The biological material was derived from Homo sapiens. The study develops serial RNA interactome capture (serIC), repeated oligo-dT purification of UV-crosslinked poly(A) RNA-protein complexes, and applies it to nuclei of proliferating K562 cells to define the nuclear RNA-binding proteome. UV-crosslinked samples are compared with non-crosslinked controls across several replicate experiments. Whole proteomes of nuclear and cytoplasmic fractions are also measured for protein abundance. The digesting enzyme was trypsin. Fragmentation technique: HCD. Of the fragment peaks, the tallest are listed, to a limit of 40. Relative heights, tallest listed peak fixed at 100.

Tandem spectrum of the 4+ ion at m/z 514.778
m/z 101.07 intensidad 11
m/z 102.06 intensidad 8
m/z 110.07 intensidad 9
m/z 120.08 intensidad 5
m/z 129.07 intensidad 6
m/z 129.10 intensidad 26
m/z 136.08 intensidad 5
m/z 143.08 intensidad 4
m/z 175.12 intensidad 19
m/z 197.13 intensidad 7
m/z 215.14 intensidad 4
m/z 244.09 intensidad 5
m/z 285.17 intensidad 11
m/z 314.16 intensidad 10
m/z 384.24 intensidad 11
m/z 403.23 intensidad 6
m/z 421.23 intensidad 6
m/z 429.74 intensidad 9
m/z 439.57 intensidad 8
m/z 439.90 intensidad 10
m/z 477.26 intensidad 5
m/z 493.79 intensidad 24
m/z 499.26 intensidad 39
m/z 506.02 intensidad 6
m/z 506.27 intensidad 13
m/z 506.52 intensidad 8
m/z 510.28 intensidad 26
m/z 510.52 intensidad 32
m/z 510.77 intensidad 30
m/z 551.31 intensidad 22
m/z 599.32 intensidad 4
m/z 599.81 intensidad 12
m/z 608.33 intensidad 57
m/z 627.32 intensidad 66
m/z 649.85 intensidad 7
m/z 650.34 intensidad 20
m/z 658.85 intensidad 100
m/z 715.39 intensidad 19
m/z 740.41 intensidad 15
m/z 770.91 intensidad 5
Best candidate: RQVDQLTNDKARVEVER
Conf.: very strong
Monoisotopic mass: 2055.0821 Da
Bond coverage: 11 of 16
Residues the ladder does not order: R1-Q2, A11-E14, V15-E16
Labelled peaks: {"y1": 175.12, "y3": 403.23, "y7++": 429.74, "y8++": 493.79, "y9++": 551.31, "y10++": 608.33, "y11++": 658.85, "y11+++": 439.57, "y12++": 715.39, "y12+++": 477.26, "b2": 285.17, "b3": 384.24, "b4": 499.26, "b5": 627.32, "b5++": 314.16, "b6": 740.41, "b7++": 421.23, "b10++": 599.81, "y10-H2O++": 599.32, "y11-H2O++": 649.85, "y11-NH3++": 650.34, "y13-NH3++": 770.91, "precursor-H2O++++": 510.28, "precursor-NH3++++": 510.52, "internal-LT-H2O": 197.13, "internal-LT": 215.14, "internal-DQ": 244.09, "imm. Q": 101.07, "imm. E": 102.06, "y11+++ iso1": 439.90, "precursor-NH3++++ iso1": 510.77}